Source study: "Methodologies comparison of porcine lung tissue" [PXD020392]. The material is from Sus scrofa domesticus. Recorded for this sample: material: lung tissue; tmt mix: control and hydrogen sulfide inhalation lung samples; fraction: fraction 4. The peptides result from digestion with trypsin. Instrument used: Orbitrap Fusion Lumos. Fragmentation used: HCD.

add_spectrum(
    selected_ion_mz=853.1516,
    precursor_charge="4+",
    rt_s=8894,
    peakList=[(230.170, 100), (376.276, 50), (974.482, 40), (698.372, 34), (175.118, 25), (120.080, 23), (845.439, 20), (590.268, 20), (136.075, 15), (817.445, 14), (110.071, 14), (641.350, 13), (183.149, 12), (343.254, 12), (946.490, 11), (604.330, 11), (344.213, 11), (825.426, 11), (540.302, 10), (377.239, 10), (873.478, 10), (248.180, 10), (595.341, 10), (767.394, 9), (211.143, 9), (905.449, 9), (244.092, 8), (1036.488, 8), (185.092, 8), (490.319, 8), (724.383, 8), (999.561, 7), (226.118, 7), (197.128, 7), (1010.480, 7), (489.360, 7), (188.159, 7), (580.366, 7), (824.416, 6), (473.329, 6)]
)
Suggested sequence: (+229.16)-FYTGFEINDQTGNALTENEMTTIHYDR (prob. 90%)
Monoisotopic mass: 3408.5771 Da
Cleavages seen: 10 of 26
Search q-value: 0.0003
Order taken from the database: I7-E19, T21-I23, H24-D26
Explained peaks: 175.118 y1 | 590.268 y4 | 905.449 y7 | 1036.488 y8 | 377.239 b1 | 540.302 b2 | 641.350 b3 | 698.372 b4 | 845.439 b5 | 974.482 b6 | 817.445 a5 | 946.490 a6 | 110.071 immonium H | 120.080 immonium F | 136.075 immonium Y | 230.170 cleaved tag